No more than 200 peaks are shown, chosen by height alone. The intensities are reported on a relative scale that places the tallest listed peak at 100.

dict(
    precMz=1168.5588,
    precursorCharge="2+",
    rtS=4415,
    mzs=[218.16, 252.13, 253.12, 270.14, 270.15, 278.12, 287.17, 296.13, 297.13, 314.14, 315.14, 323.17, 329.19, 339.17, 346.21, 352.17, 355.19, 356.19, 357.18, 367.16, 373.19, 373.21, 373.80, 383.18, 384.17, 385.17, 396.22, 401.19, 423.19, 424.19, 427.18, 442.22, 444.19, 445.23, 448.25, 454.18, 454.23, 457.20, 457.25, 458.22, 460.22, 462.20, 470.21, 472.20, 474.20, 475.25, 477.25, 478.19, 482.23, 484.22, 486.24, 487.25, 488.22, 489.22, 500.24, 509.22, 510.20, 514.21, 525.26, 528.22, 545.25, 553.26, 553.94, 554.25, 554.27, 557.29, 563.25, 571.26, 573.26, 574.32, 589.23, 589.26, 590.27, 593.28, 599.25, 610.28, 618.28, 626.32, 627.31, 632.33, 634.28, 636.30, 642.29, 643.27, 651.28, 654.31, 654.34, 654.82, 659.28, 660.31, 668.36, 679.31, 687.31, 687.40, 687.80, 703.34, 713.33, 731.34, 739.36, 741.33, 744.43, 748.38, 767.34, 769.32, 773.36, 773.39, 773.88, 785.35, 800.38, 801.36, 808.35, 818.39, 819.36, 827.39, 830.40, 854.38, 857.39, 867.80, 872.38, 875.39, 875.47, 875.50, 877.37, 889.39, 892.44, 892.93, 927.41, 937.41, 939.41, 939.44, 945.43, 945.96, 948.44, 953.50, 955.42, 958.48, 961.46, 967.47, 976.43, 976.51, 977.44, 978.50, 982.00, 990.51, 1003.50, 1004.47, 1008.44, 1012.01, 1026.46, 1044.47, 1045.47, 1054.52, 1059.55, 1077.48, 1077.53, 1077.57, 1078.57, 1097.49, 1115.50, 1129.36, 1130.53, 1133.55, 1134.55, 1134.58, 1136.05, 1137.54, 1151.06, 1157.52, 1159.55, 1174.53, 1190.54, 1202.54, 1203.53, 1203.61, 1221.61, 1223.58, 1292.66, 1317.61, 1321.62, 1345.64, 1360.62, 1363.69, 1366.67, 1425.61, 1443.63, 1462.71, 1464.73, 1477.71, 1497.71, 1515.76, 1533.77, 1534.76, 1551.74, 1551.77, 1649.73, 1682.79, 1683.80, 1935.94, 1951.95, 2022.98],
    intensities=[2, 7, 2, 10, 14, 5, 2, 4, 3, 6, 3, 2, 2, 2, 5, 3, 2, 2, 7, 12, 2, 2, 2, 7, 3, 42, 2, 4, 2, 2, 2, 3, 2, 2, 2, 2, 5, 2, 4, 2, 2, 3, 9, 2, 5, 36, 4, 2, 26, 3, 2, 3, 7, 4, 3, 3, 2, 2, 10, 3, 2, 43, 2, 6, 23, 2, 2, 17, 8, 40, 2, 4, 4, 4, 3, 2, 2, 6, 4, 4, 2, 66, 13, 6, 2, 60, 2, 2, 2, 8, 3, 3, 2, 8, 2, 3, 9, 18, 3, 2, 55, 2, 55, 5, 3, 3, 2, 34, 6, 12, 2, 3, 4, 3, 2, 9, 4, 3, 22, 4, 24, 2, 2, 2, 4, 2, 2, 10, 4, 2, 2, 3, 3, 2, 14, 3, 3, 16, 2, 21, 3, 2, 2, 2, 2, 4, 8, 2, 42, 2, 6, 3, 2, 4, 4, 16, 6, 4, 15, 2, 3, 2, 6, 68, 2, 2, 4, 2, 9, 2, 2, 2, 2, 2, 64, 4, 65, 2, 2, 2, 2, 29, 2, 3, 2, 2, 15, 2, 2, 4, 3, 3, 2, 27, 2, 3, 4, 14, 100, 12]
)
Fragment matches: {"1951.95": "y_20", "1134.58": "y_11", "636.30": "b_7-18", "1292.66": "y_13", "1221.61": "y_12", "654.31": "b_7", "744.43": "y_7", "767.34": "b_8-18", "553.26": "b_6", "385.17": "b_4", "1026.46": "b_11-18", "574.32": "y_5", "475.25": "y_4", "785.35": "b_8", "1363.69": "y_14", "1551.77": "y_16", "482.23": "b_5", "875.47": "y_8", "554.27": "b_6 13C", "872.38": "b_9", "976.51": "y_9", "1077.57": "y_10", "967.47": "y_20-18(2+)", "1464.73": "y_15", "1115.50": "b_12", "270.15": "int. TAP", "955.42": "b_10-18", "367.16": "b_4-18", "2022.98": "y_21", "525.26": "a_6", "1159.55": "parent-18(2+)", "854.38": "b_9-18", "687.40": "y_6", "252.13": "int. TAP-18", "488.22": "int. PATMS", "357.18": "a_4", "314.14": "b_3", "1078.57": "y_10 13C", "626.32": "a_7", "454.23": "a_5", "346.21": "y_3", "589.26": "int. PATMST", "489.22": "int. PATMS 13C", "401.19": "int. PATM", "1683.80": "y_17 13C", "892.44": "y_18(2+)", "1097.49": "b_12-18", "457.25": "y_4-18", "1533.77": "y_16-18", "1534.76": "y_16-18 13C", "1682.79": "y_17", "1443.63": "b_16-18", "1044.47": "b_11", "1059.55": "y_10-18", "1203.61": "y_12-18", "1003.50": "y_21-17(2+)", "1360.62": "b_15", "1202.54": "b_13", "458.22": "y_4-17", "1649.73": "b_18", "557.29": "y_5-17", "329.19": "y_3-17"}
Likeliest peptide: [-17.0265]-QTTAPATMSTAASGTTMGLVEQAK
Probability correct: 99%
PTMs: cyclisation to pyroglutamate on the N-terminus
Share of listed intensity explained: 72%
Backbone bonds with an ion: 19 of 23
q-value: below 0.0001
Taxon: Homo sapiens

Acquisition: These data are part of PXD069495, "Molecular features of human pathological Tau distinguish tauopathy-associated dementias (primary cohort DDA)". Derived from Homo sapiens. Digestion of the proteins employed trypsin. Instrument | timsTOF Pro.